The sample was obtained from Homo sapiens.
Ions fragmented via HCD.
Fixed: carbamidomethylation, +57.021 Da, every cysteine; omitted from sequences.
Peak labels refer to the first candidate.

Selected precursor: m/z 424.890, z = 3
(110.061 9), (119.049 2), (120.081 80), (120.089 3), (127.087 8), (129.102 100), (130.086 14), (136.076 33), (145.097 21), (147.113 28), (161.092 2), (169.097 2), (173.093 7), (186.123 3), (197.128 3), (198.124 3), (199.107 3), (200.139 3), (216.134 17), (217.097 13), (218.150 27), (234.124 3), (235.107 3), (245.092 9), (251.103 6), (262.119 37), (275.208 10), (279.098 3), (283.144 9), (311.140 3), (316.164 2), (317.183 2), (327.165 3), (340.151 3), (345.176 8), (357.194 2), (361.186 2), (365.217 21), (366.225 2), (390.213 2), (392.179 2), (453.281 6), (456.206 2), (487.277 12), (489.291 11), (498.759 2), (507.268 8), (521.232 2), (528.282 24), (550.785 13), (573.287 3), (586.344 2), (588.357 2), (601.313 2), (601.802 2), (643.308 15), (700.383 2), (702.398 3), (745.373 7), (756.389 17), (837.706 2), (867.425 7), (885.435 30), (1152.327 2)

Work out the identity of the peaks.
147.11 y1, 218.15 y2, 365.22 y3, 528.28 y4, 643.31 y5, 756.39 y6, 885.44 y7, 507.27 y8^2, 129.10 y1-18, 130.09 y1-17, 200.14 y2-18, 867.43 y7-18, 498.76 y8-17^2, 251.10 internal N[Deamidated]Y-28, 279.10 internal N[Deamidated]Y, 283.14 internal YF-28, 311.14 internal YF, 392.18 internal LN[Deamidated]Y, 120.08 imm F, 136.08 imm Y

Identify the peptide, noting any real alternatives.
MKKELN[Deamidated]YFAK, high, 90%